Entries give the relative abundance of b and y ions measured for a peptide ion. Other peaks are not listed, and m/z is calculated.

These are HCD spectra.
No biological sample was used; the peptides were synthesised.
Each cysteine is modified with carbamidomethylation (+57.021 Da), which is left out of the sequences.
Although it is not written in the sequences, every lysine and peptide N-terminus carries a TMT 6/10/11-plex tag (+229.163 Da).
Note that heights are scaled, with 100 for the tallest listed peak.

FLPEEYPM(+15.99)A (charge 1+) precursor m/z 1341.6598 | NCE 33
1105.577[2] [b7] 1008.524[43] [b6] 965.428[1] [y8] 852.344[5] [y7] 845.461[72] [b5] 716.418[22] [b4] 587.375[3] [b3] 497.206[5] [y4] 490.323[100] [b2] 377.239[63] [b1]
334.143[36] [y3] 237.090[3] [y2]

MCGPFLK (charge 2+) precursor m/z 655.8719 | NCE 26
950.533[54] [y6] 935.468[30] [b6] 822.384[18] [b5] 790.502[41] [y5] 733.481[36] [y4] 578.263[43] [b3] 521.241[51] [b2] 489.360[23] [y2] 475.770[5] [y6^2+] 376.276[89] [y1]
361.211[100] [b1]

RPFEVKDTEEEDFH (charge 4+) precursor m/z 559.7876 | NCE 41
967.499[4] [b12^2+] 909.986[2] [b11^2+] 858.503[1] [b5] 845.464[2] [b10^2+] 780.943[3] [b9^2+] 759.435[3] [b4] 665.898[5] [b7^2+] 645.335[25] [b12^3+] 630.393[1] [b3] 608.384[1] [b6^2+]
606.993[5] [b11^3+] 563.979[9] [b10^3+] 520.964[9] [b9^3+] 477.950[4] [b8^3+] 444.268[44] [b7^3+] 418.172[2] [y3] 405.925[2] [b6^3+] 386.271[7] [b1] 380.221[6] [b4^2+] 303.145[17] [y2]
193.639[3] [b1^2+] 156.077[100] [y1]

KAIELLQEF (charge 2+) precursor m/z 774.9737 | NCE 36
1254.819[4] [b7] 1126.760[21] [b6] 1013.676[35] [b5] 900.592[42] [b4] 771.549[11] [b3] 692.434[20] [b8^2+] 658.465[10] [b2] 627.913[55] [b7^2+] 587.428[11] [b1] 563.884[66] [b6^2+]
507.342[100] [b5^2+] 450.800[98] [b4^2+] 423.187[2] [y3] 295.129[1] [y2] 166.086[14] [y1]

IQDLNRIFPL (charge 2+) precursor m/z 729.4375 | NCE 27
1229.720[18] [b8] 1115.621[18] [y9] 1082.652[5] [b7] 987.562[7] [y8] 872.535[65] [y7] 699.424[12] [b4] 663.890[15] [b9^2+] 615.364[100] [b8^2+] 586.340[95] [b3] 541.830[20] [b7^2+]
489.307[3] [y4] 485.288[24] [b6^2+] 471.313[10] [b2] 376.223[15] [y3] 343.254[38] [b1] 229.155[60] [y2]

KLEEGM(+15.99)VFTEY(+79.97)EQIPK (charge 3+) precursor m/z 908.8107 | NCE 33
1463.702[1] [y9] 1408.791[2] [b8] 1316.634[3] [y8] 1261.723[2] [b7] 1215.586[1] [y7] 1162.654[3] [b6] 1126.552[2] [b14^2+] 1086.543[5] [y6] 1070.010[7] [b13^2+] 1005.980[6] [b12^2+]
958.597[3] [b4] 941.459[4] [b11^2+] 843.514[6] [y5] 829.555[2] [b3] 819.944[10] [b10^2+] 755.423[5] [b9^2+] 714.471[6] [y4] 704.899[11] [b8^2+] 631.365[15] [b7^2+] 587.428[4] [b1]
586.413[10] [y3] 581.831[15] [b6^2+] 508.313[3] [b5^2+] 479.802[3] [b4^2+] 473.328[100] [y2] 415.281[3] [b3^2+] 376.276[8] [y1] 350.760[1] [b2^2+] 237.168[1] [y2^2+]

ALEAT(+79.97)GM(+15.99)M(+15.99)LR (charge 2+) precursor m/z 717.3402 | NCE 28
999.442[9] [b7] 795.385[5] [b5] 639.295[100] [y5] 543.334[61] [b3] 435.238[13] [y3] 414.291[44] [b2] 301.207[59] [b1] 288.203[18] [y2] 175.119[43] [y1]

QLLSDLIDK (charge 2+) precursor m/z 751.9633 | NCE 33
1145.698[13] [y8] 1127.651[18] [b8] 1032.614[11] [y7] 1012.624[7] [b7] 919.530[18] [y6] 899.540[10] [b6] 832.498[8] [y5] 786.456[38] [b5] 717.471[34] [y4] 671.429[9] [b4]
604.387[11] [y3] 584.397[27] [b3] 491.303[24] [y2] 471.313[39] [b2] 376.276[100] [y1] 359.239[8] [y4^2+] 358.229[57] [b1]

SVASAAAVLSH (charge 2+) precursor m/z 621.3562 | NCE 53
787.451[7] [b7] 716.414[41] [b6] 645.377[77] [b5] 574.340[84] [b4] 487.308[50] [b3] 416.271[42] [b2] 317.202[49] [b1] 243.109[18] [y2] 156.077[100] [y1]

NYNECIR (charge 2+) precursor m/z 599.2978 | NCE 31
1023.477[46] [b6] 910.393[100] [b5] 854.383[40] [y6] 750.362[78] [b4] 691.319[17] [y5] 621.319[31] [b3] 577.276[15] [y4] 507.276[17] [b2] 448.234[48] [y3] 344.213[40] [b1]
288.203[13] [y2] 175.119[95] [y1]

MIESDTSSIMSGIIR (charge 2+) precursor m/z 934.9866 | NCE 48
1395.678[2] [y13] 1266.636[2] [y12] 1080.508[8] [b8] 1064.577[12] [y10] 993.476[7] [b7] 963.529[4] [y9] 906.444[7] [b6] 876.497[3] [y8] 805.396[39] [b5] 789.465[4] [y7]
690.369[8] [b4] 676.381[5] [y6] 603.337[30] [b3] 545.341[7] [y5] 474.295[32] [b2] 458.309[8] [y4] 401.287[3] [y3] 361.211[100] [b1] 288.203[11] [y2] 175.119[71] [y1]

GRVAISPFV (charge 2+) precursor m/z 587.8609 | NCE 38
1057.636[12] [b8] 813.514[45] [b6] 726.482[22] [b5] 613.398[14] [b4] 529.321[100] [b8^2+] 455.787[65] [b7^2+] 449.239[15] [y4] 443.293[10] [b2] 407.261[87] [b6^2+] 363.745[36] [b5^2+]
362.207[72] [y3] 307.203[28] [b4^2+] 287.192[7] [b1] 265.155[56] [y2] 118.086[13] [y1]

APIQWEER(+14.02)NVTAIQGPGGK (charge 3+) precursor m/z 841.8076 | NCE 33
1112.108[100] [y18^2+] 1083.567[8] [b7] 969.026[28] [b15^2+] 956.573[9] [y8] 954.525[20] [b6] 943.010[8] [y15^2+] 940.515[23] [b14^2+] 885.536[12] [y7] 876.486[24] [b13^2+] 849.970[7] [y14^2+]
825.482[6] [b5] 819.944[22] [b12^2+] 785.449[44] [y13^2+] 784.425[10] [b11^2+] 772.451[21] [y6] 733.901[6] [b10^2+] 720.928[20] [y12^2+] 684.367[5] [b9^2+] 644.393[56] [y5] 639.403[12] [b4]
627.346[5] [b8^2+] 587.371[34] [y4] 490.319[6] [y3] 433.297[7] [y2] 386.729[5] [y6^2+] 376.276[9] [y1] 301.207[86] [b1] 294.189[14] [y4^2+]

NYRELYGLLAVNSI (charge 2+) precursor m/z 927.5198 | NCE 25
1521.863[7] [b11] 1422.794[10] [b10] 1351.757[10] [b9] 1238.673[5] [b8] 1068.568[6] [b6] 905.504[12] [b5] 861.972[54] [b13^2+] 818.456[68] [b12^2+] 761.435[100] [b11^2+] 711.901[72] [b10^2+]
676.382[33] [b9^2+] 619.840[17] [b8^2+] 616.366[7] [y6] 563.298[6] [b7^2+] 503.282[8] [y5] 432.245[8] [y4] 344.213[4] [b1] 333.177[9] [y3] 219.134[6] [y2]